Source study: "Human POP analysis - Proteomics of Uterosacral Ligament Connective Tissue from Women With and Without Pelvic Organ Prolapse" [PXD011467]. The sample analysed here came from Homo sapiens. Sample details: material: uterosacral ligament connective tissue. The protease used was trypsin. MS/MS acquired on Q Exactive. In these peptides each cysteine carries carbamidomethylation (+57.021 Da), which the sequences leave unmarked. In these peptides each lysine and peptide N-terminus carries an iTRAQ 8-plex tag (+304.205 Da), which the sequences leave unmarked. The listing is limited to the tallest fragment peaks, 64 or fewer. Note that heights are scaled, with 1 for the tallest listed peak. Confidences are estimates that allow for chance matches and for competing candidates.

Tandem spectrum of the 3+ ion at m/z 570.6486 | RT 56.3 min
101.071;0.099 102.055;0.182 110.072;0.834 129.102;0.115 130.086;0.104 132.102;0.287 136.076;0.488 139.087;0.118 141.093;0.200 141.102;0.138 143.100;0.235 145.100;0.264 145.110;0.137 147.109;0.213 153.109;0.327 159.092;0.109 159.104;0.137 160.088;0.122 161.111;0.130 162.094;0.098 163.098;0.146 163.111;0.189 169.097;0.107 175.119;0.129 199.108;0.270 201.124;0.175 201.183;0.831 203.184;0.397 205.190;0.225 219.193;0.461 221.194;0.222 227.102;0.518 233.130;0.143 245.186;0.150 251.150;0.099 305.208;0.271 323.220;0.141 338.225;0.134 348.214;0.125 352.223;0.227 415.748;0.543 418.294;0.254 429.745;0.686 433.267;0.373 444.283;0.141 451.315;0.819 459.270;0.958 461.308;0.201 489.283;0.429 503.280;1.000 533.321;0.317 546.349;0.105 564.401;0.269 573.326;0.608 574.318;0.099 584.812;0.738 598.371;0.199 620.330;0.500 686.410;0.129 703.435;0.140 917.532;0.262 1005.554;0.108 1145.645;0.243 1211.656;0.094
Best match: RHPYFYAPELL
Confidence: 0.99
Mods: only the fixed ones | Calculated mass: 1708.9244 Da | Precursor mass error: -0.2 ppm | Backbone bonds with an ion: 9 of 10 | Neutral mass: 1708.924 Da | Cleavage: one end was not made by the enzyme
Interpreted peaks: 132.102 y1; 245.186 y2; 461.308 b1; 598.371 b2; 348.214 b3^2+; 429.745 b4^2+; 1005.554 b5; 503.280 b5^2+; 584.812 b6^2+; 620.330 b7^2+; 102.055 immonium E; 110.072 immonium H; 136.076 immonium Y